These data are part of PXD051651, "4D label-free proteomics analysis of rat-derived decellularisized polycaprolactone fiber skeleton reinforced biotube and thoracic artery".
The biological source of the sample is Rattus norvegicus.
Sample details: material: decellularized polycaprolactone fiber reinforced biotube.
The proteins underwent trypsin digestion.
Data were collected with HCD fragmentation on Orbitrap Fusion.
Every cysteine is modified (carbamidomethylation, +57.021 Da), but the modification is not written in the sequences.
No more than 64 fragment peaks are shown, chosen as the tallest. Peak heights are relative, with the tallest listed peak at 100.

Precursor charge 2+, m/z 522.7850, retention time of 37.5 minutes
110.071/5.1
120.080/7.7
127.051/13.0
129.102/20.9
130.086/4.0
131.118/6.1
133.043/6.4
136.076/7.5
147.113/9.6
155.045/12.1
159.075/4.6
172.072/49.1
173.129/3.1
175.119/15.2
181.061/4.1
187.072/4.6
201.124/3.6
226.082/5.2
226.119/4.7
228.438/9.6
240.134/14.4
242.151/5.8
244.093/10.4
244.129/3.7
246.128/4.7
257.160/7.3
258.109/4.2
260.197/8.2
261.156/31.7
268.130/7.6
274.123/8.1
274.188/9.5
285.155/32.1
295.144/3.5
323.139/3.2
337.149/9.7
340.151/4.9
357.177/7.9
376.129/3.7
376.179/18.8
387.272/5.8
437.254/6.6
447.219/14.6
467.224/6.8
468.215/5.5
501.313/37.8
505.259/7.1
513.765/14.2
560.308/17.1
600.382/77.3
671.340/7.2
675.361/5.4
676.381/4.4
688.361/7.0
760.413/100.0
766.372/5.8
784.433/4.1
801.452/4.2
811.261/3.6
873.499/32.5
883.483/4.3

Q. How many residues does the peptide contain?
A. A total of 9 residues.

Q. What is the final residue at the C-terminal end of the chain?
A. Arginine [R].

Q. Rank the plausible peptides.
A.
1) GNLCVNIVR (99%)

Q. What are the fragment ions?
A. 175.12 y1, 274.19 y2, 387.27 y3, 501.31 y4, 600.38 y5, 760.41 y6, 873.50 y7, 437.25 y7++, 172.07 b2, 285.16 b3, 155.05 b2-NH3, 268.13 b3-NH3, 257.16 a3, 246.13 int. LC-CO, 274.12 int. LC, 133.04 C(cam) immonium